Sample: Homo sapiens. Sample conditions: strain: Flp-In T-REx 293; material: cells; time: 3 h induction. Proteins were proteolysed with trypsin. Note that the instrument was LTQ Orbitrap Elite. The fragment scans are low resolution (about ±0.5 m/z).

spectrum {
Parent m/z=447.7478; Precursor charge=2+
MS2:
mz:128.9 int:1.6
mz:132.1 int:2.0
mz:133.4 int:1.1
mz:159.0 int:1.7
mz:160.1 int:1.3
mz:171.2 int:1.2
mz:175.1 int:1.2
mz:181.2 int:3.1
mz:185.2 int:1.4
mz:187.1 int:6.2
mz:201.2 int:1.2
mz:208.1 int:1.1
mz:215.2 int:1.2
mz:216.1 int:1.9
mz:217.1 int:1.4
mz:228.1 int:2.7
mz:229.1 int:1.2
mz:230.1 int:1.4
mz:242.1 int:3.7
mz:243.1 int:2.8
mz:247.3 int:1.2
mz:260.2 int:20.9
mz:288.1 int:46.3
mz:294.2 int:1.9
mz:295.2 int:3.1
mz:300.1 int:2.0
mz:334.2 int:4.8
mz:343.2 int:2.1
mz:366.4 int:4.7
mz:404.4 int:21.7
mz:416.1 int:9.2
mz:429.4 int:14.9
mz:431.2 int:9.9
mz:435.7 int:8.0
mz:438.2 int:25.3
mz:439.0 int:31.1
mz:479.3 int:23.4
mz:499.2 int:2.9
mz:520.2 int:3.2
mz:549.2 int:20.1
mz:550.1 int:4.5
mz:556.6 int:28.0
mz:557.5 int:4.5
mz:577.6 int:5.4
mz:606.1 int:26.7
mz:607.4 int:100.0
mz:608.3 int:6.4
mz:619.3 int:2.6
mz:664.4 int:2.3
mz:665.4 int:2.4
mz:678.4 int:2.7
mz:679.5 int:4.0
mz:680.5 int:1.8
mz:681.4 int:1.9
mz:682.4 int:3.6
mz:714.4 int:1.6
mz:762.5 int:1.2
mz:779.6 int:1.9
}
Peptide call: TWQANLR(+6.02) [probable]
Calculated mass: 893.4815 Da
Bond coverage: 3 of 6
Measured neutral mass: 893.481 Da
Order not fixed by the main ion series: T1-W2, A4-L6
What each peak is:
| m/z | ion |
|---|---|
| 181.2 | y1 |
| 260.2 | a2 |
| 288.1 | b2 |
| 416.1 | b3 |
| 439.0 | parent-H2O²⁺ |
| 479.3 | y4 |
| 607.4 | y5 |
| 608.3 | y5+i |